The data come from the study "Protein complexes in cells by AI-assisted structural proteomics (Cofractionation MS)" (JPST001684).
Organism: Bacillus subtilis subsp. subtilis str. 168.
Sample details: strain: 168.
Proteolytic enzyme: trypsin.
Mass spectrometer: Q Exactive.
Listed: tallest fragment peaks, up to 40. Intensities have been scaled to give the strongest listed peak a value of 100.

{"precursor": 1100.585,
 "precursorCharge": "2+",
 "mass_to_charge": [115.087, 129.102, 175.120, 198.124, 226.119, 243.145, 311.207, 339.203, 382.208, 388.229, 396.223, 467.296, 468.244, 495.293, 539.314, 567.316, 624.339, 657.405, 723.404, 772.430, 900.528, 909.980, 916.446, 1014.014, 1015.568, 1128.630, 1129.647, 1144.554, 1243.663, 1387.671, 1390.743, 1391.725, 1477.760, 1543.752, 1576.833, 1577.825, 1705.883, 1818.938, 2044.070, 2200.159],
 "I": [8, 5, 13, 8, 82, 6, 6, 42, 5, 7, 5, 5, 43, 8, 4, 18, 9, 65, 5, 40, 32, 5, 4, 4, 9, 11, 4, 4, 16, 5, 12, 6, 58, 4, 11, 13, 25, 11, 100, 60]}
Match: GVPQIEVSFDIDKN[Deamidated]GIVNVR
Confidence in the match: 99%
Other possibilities: -
Formula: C97H158N26O32 | Calculated mass: 2199.1535 Da | Explained intensity: 94% | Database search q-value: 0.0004 | Protein match: Chaperone protein DnaK (dnaK, P17820) | Order taken from the database: G1-V2, P3-Q4, G15-V17, N18-V19
Ions assigned:
2044.070  y18
226.119  internal PQ
657.405  y6
2200.159  prec
1477.760  y13
468.244  internal PQIE
339.203  internal PQI
772.430  y7
900.528  y8
1705.883  y15
567.316  internal PQIEV
1243.663  y11
175.120  y1
1577.825  y14+i
1390.743  y12
1576.833  y14
1128.630  y10
1818.938  y16
1015.568  y9
624.339  b6
495.293  b5
198.124  internal PQ-28
388.229  y3
382.208  b4
723.404  b7
467.296  a5
129.102  a2
909.980  y16^2
1014.014  y18-17^2
1543.752  b14